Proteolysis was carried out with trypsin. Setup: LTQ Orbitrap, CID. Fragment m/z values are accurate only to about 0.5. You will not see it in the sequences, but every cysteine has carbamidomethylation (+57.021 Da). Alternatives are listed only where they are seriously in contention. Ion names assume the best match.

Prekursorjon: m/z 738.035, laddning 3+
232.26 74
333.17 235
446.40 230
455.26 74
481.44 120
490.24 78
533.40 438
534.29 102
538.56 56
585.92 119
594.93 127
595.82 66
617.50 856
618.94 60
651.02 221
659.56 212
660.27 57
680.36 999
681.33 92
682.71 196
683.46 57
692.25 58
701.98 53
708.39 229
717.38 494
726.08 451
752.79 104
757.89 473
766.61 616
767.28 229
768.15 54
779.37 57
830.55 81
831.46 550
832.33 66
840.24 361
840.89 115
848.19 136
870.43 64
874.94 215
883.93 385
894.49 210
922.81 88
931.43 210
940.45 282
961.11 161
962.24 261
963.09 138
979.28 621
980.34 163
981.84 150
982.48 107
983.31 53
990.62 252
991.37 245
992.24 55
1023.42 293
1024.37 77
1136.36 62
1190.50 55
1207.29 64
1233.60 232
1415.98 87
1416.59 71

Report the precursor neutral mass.
2211.083 Da, where the mass equals 3 times (m/z − 1.00728).

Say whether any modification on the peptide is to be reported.
The answer is no.

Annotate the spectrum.
| m/z | ion |
|---|---|
| 232.26 | y2 |
| 333.17 | y3 |
| 446.40 | y4 |
| 455.26 | b4-H2O |
| 490.24 | b8 2+ |
| 533.40 | y5 |
| 534.29 | y5 isotope |
| 538.56 | b9 2+ |
| 617.50 | y11 2+ |
| 651.02 | b11-H2O 2+ |
| 660.27 | b11 2+ |
| 680.36 | y6 |
| 681.33 | y6 isotope |
| 682.71 | y12 2+ |
| 708.39 | b12-H2O 2+ |
| 717.38 | b6 or b12 2+ |
| 757.89 | b13-H2O 2+ |
| 766.61 | b13 2+ |
| 779.37 | y7 |
| 831.46 | b14-H2O 2+ or b7-NH3 |
| 840.24 | b14 2+ |
| 848.19 | b7 |
| 870.43 | y15 2+ |
| 874.94 | b15-H2O 2+ |
| 883.93 | b15 2+ |
| 894.49 | y8 |
| 931.43 | b16-H2O 2+ |
| 940.45 | b16 2+ |
| 979.28 | b8 |
| 980.34 | b8 isotope |
| 991.37 | b17 2+ |
| 1023.42 | y9 |
| 1024.37 | y9 isotope |
| 1233.60 | y11 |
| 1416.59 | b12-NH3 |

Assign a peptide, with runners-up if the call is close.
#1 QTDKPFMMPIEDVFSITGR (confidence 0.99)

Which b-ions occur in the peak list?
b7, b8, b9, b11, b13, b14, b15, b16 and b17.

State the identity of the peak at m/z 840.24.
The peak at m/z 840.24 is assigned to b14 2+, which represents the first 14 residues (QTDKPFMMPIEDVF), charge 2+.

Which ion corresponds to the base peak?
m/z: 680.36 | Ion: y6 | Description: the last 6 residues (FSITGR), charge 1+

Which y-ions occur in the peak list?
y2, y3, y4, y5, y6, y7, y8, y9, y11, y12 and y15.